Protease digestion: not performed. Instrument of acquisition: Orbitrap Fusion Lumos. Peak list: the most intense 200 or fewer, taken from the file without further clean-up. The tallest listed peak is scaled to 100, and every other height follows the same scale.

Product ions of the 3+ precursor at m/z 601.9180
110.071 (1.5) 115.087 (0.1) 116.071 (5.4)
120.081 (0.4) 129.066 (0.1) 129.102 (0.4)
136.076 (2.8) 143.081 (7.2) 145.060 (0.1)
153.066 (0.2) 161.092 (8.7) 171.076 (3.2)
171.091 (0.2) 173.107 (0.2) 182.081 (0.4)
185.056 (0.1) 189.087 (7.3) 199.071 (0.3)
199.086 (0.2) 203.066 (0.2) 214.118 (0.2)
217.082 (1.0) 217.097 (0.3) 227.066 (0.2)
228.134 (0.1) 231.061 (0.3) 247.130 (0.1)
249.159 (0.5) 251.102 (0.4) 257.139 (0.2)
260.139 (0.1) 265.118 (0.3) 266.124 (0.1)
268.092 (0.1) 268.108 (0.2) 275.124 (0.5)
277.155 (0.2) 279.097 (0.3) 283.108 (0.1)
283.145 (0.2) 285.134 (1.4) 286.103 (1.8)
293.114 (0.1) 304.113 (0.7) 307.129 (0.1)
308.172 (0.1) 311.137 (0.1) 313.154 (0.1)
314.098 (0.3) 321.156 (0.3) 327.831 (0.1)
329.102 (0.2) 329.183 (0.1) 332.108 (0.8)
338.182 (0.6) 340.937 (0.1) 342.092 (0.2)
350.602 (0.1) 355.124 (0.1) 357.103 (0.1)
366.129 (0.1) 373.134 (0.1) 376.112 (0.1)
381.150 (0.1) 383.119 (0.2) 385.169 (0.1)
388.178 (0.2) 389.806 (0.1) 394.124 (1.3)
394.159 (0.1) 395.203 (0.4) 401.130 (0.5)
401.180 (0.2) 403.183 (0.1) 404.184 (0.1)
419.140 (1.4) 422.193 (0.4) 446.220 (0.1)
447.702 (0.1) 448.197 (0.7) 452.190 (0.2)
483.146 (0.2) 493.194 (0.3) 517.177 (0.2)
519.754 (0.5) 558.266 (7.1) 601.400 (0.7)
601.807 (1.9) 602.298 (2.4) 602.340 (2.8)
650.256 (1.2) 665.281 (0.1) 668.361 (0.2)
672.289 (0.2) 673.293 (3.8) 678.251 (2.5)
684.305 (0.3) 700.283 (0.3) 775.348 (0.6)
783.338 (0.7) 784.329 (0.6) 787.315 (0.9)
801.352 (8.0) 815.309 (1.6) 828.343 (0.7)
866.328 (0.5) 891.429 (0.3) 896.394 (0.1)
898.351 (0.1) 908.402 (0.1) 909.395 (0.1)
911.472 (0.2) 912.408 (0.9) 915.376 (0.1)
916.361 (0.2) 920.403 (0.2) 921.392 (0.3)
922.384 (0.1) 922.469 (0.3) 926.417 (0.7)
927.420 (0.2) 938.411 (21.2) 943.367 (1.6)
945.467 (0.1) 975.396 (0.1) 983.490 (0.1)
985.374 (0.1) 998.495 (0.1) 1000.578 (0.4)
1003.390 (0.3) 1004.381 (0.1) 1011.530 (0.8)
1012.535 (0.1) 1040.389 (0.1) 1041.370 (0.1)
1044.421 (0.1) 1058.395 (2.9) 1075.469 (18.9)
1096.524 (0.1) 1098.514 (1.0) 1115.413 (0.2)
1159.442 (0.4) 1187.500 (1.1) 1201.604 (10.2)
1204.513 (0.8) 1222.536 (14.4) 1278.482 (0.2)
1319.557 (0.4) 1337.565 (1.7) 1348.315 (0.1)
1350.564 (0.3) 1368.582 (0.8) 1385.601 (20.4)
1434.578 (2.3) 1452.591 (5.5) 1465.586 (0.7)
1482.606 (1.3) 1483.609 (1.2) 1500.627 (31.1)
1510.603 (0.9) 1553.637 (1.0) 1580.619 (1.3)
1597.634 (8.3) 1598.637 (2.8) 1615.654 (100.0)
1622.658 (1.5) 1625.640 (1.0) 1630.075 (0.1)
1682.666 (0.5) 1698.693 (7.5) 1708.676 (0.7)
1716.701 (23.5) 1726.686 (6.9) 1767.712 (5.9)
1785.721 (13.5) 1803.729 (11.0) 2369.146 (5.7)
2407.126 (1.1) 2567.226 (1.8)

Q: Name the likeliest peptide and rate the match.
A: STDDYFHHQDGYRY (prob. 99%)

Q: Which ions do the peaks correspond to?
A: 1615.654 [y12] | 1500.627 [y11] | 1716.701 [y13] | 938.411 [y7] | 1385.601 [y10] | 1075.469 [y8] | 1222.536 [y9] | 1803.729 [prec] | 161.092 [a2] | 1597.634 [y12-H2O] | 801.352 [y6] | 1698.693 [y13-H2O] | 189.087 [b2] | 558.266 [y4] | 673.293 [y5] | 171.076 [b2-H2O] | 136.076 [Y immonium] | 1598.637 [y12-H2O M+1] | 286.103 [b3-H2O] | 1622.658 [b13] | 110.071 [H immonium] | 419.140 [b4] | 285.134 [int(FH)] | 394.124 [int(DDY)] | 1482.606 [y11-H2O] | 1483.609 [y11-H2O M+1] | 217.082 [int(TD)] | 1368.582 [y10-NH3] | 332.108 [int(TDD)] | 448.197 [int(YFH)] | 783.338 [y6-H2O] | 304.113 [b3] | 784.329 [y6-NH3] | 338.182 [y2] | 866.328 [b7] | 275.124 [int(HH)] | 401.130 [b4-H2O] | 422.193 [int(FHH)] | 182.081 [y1] | 120.081 [F immonium] | 251.102 [int(DY-CO)] | 279.097 [int(DY)] | 231.061 [int(DD)] | 1003.390 [b8] | 921.392 [y7-NH3] | 493.194 [b8-H2O++] | 684.305 [y10-H2O++] | 314.098 [int(TDD-H2O)] | 321.156 [y2-NH3] | 199.071 [int(TD-H2O)] | 257.139 [int(FH-CO)] | 283.145 [int(YF-CO)] | 203.066 [int(DD-CO)] | 401.180 [y6++] | 920.403 [y7-H2O] | 247.130 [int(HH-CO)] | 266.124 [int(HQ)] | 381.150 [int(HQD)] | 975.396 [a8] | 985.374 [b8-H2O] | 403.183 [int(HHQ)] | 311.137 [int(YF)] | 404.184 [int(HHQ) M+1]

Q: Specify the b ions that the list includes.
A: b2, b3, b4, b7, b8 and b13.

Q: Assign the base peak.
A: mz=1615.654; ion=y12; description=the last 12 residues (DDYFHHQDGYRY), charge 1+

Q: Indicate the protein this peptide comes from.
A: NEDD4-binding protein 2-like 2 (N4BP2L2, Q92802), residues 433 to 446.

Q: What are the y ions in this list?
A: y1, y2, y4, y5, y6, y7, y8, y9, y10, y11, y12 and y13.